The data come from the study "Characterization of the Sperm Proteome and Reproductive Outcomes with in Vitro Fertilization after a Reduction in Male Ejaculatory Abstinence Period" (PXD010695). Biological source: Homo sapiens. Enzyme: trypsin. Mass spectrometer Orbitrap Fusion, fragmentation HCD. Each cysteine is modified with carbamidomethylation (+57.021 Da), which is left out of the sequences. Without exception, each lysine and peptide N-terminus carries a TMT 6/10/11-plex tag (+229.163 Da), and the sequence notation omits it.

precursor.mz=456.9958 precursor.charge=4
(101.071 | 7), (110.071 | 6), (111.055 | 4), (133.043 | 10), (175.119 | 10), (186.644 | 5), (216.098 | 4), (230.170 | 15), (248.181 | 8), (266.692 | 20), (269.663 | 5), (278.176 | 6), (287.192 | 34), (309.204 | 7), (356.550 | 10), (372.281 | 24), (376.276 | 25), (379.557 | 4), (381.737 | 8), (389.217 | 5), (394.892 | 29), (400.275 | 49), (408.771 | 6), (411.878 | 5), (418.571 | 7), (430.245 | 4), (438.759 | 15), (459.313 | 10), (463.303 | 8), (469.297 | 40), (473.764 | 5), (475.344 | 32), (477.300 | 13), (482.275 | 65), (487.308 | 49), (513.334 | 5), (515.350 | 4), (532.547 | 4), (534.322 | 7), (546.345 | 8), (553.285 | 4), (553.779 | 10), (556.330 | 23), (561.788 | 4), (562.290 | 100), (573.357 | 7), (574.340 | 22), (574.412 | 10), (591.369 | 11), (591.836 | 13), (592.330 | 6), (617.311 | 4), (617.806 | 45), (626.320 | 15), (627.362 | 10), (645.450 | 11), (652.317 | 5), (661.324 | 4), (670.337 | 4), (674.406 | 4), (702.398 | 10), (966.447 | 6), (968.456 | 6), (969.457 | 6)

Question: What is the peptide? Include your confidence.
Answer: GLSSQCSNTEKR
Chance of being right: 99%
Also possible: none

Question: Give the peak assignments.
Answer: 101.071 is Q immonium; 133.043 is C(cam) immonium; 175.119 is y1; 216.098 is int. SQ; 230.170 is tag ion; 266.692 is y2++; 287.192 is b1; 372.281 is a2; 381.737 is y4++; 400.275 is b2; 430.245 is y5-NH3++; 438.759 is y5++; 459.313 is a3; 469.297 is b3-H2O; 473.764 is y6-NH3++; 482.275 is y6++; 487.308 is b3; 515.350 is y2-NH3; 546.345 is a4; 553.285 is y7-H2O++; 553.779 is y7-NH3++; 556.330 is b4-H2O; 562.290 is y7++; 574.340 is b4; 617.311 is y8-H2O++; 617.806 is y8-NH3++; 626.320 is y8++; 661.324 is y9-NH3++; 674.406 is a5; 702.398 is b5